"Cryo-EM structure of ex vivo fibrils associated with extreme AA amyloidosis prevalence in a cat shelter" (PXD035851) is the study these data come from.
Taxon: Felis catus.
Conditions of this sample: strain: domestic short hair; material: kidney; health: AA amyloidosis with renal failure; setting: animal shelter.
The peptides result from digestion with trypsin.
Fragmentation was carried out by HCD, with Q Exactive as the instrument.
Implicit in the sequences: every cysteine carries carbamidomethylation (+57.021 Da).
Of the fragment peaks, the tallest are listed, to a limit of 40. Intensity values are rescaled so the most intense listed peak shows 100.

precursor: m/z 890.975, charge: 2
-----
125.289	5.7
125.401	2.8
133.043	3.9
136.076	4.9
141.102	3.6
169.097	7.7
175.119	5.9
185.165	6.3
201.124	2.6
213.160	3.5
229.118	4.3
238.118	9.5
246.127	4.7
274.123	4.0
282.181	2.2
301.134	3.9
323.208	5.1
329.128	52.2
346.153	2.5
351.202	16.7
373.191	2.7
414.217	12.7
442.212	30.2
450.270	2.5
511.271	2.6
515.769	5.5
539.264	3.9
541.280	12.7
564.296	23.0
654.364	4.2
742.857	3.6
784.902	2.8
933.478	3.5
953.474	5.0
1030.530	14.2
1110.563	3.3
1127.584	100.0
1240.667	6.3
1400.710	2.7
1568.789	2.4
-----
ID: VIPACLPPPNYVVADR
Match confidence: fairly confident
Other possibilities: none in contention
PTMs: only the fixed ones | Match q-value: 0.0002
Peaks accounted for: 1127.584 -> y_10, 329.128 -> internal PAC, 442.212 -> internal IPAC, 564.296 -> y_10++, 1030.530 -> y_9, 541.280 -> b_5, 169.097 -> internal PA, 185.165 -> a_2, 1240.667 -> y_11, 175.119 -> y_1, 515.769 -> y_9++, 136.076 -> immonium Y, 246.127 -> internal CL-CO, 654.364 -> b_6, 274.123 -> internal CL, 133.043 -> immonium C(cam), 539.264 -> internal PACLP, 141.102 -> internal PA-CO, 213.160 -> b_2, 933.478 -> y_8, 1110.563 -> y_10-NH3, 784.902 -> y_14++, 1400.710 -> y_12, 1568.789 -> y_14, 282.181 -> internal IPA